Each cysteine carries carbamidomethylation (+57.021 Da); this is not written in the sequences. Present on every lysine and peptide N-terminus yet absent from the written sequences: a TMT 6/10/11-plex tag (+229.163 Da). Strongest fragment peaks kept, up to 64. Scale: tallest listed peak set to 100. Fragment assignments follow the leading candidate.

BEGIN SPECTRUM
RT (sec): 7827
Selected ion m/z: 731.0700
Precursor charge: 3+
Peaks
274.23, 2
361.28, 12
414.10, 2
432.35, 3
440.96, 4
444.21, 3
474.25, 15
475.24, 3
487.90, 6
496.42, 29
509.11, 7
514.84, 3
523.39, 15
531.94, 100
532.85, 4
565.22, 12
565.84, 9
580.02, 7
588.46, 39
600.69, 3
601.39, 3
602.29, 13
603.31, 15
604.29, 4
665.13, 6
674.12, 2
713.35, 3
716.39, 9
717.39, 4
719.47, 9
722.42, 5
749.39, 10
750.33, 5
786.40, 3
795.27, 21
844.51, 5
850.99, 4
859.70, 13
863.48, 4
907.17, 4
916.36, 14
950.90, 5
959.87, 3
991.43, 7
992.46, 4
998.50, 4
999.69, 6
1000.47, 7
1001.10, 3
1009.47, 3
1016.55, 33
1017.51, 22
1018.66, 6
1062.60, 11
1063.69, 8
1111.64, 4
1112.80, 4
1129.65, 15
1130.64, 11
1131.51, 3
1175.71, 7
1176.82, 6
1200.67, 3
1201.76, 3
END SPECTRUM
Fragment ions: {"274.23": "y2 +VR", "361.28": "y3 +S", "474.25": "y4 +L", "603.31": "y5 +E", "716.39": "y6 +L", "844.51": "y7 +Q", "1016.55": "y9 +N(+0.98)G", "1129.65": "y10 +L", "565.22": "y10^2", "1200.67": "y11 +A", "602.29": "b4", "749.39": "b5 +F", "863.48": "b6 +N", "991.43": "b7 +Q", "496.42": "b7^2", "1062.60": "b8 +A", "531.94": "b8^2", "1175.71": "b9 +L", "588.46": "b9^2", "859.70": "b14^2", "916.36": "b15^2 +L", "998.50": "y9-H2O", "795.27": "y14^2 or b13^2", "475.24": "y4 isotope", "604.29": "y5 isotope", "717.39": "y6 isotope", "750.33": "b5 isotope", "992.46": "b7 isotope", "1017.51": "y9 isotope", "1063.69": "b8 isotope", "1130.64": "y10 isotope", "1176.82": "b9 isotope", "1201.76": "y11 isotope"}
Rank 1: ASTLFNQALN(+0.98)GQLELSVR
Estimated probability: 0.90
Other possibilities: n/a
PTMs: deamidation on N10
Formula: C93[13C]4H160N25[15N]O31
Explained intensity: 76%
Cleavages seen: 12 of 17
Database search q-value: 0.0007
Protein match: Uncharacterized protein (PAPYR_6354, A0ABQ8UFN8)
Precursor neutral mass: 2190.188 Da
Order not shown by the fragments: A1-L4, N10-G11, V17-R18

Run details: organism=Paratrimastix pyriformis. Experimental condition: material: cells; tmt channels: differential centrifugation subcellular fractions (LOPIT). The proteins had been digested by trypsin. Fragmentation: CID; instrument: Orbitrap Fusion. The fragment scans are low resolution (about ±0.5 m/z).